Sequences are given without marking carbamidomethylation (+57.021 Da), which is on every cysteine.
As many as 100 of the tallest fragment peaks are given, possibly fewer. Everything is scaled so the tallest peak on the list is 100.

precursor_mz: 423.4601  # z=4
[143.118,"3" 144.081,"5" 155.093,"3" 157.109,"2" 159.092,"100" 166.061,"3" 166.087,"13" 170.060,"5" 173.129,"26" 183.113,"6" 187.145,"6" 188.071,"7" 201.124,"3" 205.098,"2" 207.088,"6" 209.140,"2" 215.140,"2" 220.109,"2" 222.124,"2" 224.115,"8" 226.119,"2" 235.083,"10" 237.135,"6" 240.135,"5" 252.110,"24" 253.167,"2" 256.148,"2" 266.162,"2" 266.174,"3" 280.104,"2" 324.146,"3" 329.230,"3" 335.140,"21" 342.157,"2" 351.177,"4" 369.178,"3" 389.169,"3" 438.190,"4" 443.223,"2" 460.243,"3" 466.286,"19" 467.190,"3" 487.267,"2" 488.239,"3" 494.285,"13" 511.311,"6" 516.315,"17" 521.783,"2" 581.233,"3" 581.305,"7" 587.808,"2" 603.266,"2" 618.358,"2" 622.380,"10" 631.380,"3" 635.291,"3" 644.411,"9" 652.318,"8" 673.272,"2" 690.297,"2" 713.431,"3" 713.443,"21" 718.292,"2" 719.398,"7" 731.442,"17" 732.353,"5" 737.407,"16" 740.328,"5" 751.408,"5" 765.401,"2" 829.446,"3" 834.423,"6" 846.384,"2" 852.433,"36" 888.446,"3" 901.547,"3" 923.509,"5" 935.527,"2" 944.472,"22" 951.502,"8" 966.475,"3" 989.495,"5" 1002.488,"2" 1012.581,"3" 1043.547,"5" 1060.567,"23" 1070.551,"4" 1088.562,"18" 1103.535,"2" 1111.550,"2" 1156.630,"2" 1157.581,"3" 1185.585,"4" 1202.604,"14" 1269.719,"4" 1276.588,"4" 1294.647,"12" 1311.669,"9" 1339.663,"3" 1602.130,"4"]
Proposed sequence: SIRHKDDVHNHWF (confidence 0.99)
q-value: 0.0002; From protein: Complex I-B14.7 (nduf-11, Q17512); Position in protein: 238-250; Neutral mass: 1689.811 Da; Termini: one end was not made by the enzyme; Residues whose order the peaks leave open: S1-I2, R3-H4
Assignments:
159.092,immonium W
166.087,y1+
173.129,a2+
183.113,b2-H2O+
201.124,b2+
209.140,internal-VH-CO
224.115,internal-HN-CO
237.135,internal-VH
252.110,internal-HN
266.162,internal-HK
324.146,internal-HW
329.230,a3+
351.177,internal-VHN
389.169,internal-HNH
438.190,internal-NHW
466.286,a4+
467.190,internal-DDVH
488.239,internal-VHNH
494.285,b4+
603.266,y4+
622.380,b5+
719.398,b6-H2O+
737.407,b6+
740.328,y5+
834.423,b7-H2O+
852.433,b7+
923.509,a8+
951.502,b8+
1060.567,a9+
1070.551,b9-H2O+
1088.562,b9+
1185.585,b10-NH3+
1202.604,b10+
1311.669,a11+
1339.663,b11+

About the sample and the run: Sample organism: Caenorhabditis elegans. Sample conditions: strain: syp-4::ha(ie29); gfp::cosa-1(meIs8); genotype: HA-tagged SYP-4, GFP-tagged COSA-1; material: meiotic nuclei from germline; time: young adult (48 hours after L1); medium: peptone-enriched nematode growth medium with E. coli OP50; treatment: bait: anti-HA antibody (SYP-4::HA); extract: anti-HA immunoprecipitation, in-gel digestion. Proteolysis: chymotrypsin.